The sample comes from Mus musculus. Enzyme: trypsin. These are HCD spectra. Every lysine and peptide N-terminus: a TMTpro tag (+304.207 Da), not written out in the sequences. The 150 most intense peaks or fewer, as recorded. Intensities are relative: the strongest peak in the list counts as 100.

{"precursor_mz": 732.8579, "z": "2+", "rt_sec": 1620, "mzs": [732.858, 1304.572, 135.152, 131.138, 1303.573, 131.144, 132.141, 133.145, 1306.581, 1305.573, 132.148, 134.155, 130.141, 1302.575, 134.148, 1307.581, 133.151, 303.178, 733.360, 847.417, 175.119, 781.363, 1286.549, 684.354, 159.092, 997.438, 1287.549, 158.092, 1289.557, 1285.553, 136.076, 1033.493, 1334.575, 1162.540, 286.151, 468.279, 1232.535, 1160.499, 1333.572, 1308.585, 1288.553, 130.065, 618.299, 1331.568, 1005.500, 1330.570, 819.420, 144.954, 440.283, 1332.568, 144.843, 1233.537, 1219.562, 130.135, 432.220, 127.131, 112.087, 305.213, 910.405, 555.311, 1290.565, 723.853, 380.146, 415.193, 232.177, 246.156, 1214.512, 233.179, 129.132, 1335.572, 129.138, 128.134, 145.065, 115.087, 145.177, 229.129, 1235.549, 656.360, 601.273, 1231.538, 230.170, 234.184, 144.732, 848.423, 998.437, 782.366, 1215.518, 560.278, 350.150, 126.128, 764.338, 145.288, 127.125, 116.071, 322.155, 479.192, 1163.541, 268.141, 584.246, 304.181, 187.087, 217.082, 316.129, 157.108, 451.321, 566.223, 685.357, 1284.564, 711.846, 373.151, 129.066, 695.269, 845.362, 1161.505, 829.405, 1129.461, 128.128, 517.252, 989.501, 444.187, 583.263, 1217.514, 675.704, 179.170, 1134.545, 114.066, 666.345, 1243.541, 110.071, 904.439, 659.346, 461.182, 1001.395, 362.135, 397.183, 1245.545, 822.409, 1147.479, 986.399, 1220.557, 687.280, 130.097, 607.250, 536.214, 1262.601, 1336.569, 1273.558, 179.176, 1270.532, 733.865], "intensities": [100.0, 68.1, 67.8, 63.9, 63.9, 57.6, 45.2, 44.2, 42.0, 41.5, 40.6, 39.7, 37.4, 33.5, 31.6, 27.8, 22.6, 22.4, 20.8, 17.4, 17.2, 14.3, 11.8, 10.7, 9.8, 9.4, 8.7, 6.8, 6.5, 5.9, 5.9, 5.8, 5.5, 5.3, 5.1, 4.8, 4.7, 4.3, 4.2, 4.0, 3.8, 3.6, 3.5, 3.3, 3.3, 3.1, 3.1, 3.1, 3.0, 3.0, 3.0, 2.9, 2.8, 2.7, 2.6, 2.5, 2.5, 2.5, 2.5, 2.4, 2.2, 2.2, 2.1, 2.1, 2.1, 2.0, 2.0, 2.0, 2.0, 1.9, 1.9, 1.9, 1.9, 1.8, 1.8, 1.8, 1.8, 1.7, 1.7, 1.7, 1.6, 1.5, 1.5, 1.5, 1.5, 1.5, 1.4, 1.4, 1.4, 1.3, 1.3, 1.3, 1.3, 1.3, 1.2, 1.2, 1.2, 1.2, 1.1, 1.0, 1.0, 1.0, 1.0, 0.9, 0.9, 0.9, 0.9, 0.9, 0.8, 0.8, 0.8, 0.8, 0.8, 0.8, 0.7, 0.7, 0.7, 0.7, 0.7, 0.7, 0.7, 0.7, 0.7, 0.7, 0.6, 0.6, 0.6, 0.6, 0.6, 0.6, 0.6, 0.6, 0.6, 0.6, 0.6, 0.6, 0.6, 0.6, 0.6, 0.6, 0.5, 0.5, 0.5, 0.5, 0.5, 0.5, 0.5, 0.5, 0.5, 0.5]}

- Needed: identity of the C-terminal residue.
  Arginine (R)

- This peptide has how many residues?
  Number of residues: 9.

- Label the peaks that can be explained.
  732.86 (prec²⁺), 135.15 (reporter), 131.14 (reporter), 131.14 (reporter), 132.14 (reporter), 133.15 (reporter), 132.15 (reporter), 134.16 (reporter), 130.14 (reporter), 134.15 (reporter), 133.15 (reporter), 303.18 (y3), 733.36 (prec²⁺ isotope), 847.42 (b4), 175.12 (y1), 781.36 (y6), 684.35 (b3), 159.09 (imm(W)), 997.44 (y8), 158.09 (y1-NH3), 136.08 (imm(Y)), 1033.49 (b5), 1162.54 (b6), 286.15 (y3-NH3), 468.28 (b1), 618.30 (y5), 1005.50 (a5), 819.42 (a4), 440.28 (a1), 1219.56 (b7), 130.14 (reporter), 432.22 (y4), 127.13 (reporter), 112.09 (imm(R-NH3)), 305.21 (tag ion), 910.41 (y7), 555.31 (b2), 723.85 (prec-H2O²⁺), 380.15 (int. SEY), 415.19 (y4-NH3), 246.16 (y2), 129.13 (reporter), 129.14 (reporter), 128.13 (reporter), 229.13 (y2-NH3), 656.36 (a3), 601.27 (y5-NH3), 848.42 (b4 isotope), 998.44 (y8 isotope), 782.37 (y6 isotope), 126.13 (reporter), 764.34 (y6-NH3), 127.13 (reporter), 479.19 (int. EYW), 1163.54 (b6 isotope), 304.18 (y3 isotope), 157.11 (y1-H2O), 566.22 (int. SEYW), 685.36 (b3 isotope), 373.15 (int. WEG), 829.41 (b4-H2O), 128.13 (reporter), 444.19 (int. WEGA), 1134.55 (a6), 666.35 (b3-H2O), 461.18 (int. EYW-H2O), 362.14 (int. SEY-H2O), 1220.56 (b7 isotope), 536.21 (int. YWEG), 733.87 (prec²⁺ 2nd isotope)

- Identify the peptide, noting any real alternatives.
  YSEYWEGAR
Confidence: 99%
Next best: none

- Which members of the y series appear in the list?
  y1, y2, y3, y4, y5, y6, y7 and y8.

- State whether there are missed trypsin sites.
  No, none.

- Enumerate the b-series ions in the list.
  b1, b2, b3, b4, b5, b6 and b7.